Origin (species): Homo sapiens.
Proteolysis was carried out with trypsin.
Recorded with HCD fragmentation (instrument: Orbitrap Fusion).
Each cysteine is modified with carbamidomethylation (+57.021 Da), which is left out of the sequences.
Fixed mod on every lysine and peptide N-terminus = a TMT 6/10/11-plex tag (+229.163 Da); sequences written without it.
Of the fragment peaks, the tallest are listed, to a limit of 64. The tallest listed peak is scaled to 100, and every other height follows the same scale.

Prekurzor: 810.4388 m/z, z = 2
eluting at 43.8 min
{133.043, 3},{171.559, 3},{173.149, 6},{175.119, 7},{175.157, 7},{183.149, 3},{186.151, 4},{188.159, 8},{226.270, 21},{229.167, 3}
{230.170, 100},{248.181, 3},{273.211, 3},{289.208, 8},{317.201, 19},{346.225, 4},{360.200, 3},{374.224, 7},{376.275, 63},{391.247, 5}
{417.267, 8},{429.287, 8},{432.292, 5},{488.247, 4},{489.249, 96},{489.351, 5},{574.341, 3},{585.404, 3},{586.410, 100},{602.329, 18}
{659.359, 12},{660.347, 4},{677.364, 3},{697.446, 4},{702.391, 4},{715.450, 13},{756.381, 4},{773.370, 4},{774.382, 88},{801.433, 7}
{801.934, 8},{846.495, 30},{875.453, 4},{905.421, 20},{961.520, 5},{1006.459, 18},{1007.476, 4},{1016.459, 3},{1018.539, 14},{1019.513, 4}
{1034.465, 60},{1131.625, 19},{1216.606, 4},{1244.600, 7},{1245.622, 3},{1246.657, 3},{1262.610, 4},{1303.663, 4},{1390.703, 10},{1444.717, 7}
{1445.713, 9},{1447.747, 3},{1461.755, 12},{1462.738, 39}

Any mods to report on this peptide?
No, none.

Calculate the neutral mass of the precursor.
Mass (neutral) 1618.863 Da, computed as (m/z − 1.00728) × 2.

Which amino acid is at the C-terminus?
Residue: lysine (K).

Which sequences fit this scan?
* SGDLGDMEPLK (0.99)

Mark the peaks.
whole tag 230.170, y3 586.410, b3 489.249, b6 774.382, y1 376.275, b8 1034.465, y5 846.495, b7 905.421, b1 317.201, y8 1131.625, b4 602.329, y7 1018.539, y4 715.450, b5 659.359, a1 289.208, parent-NH3++ 801.934, b2 374.224, parent-H2O++ 801.433, b10 1244.600, y6 961.520, y4-H2O 697.446, a10 1216.606, y10 1303.663, a2 346.225, b8-H2O 1016.459, a4 574.341, y9 1246.657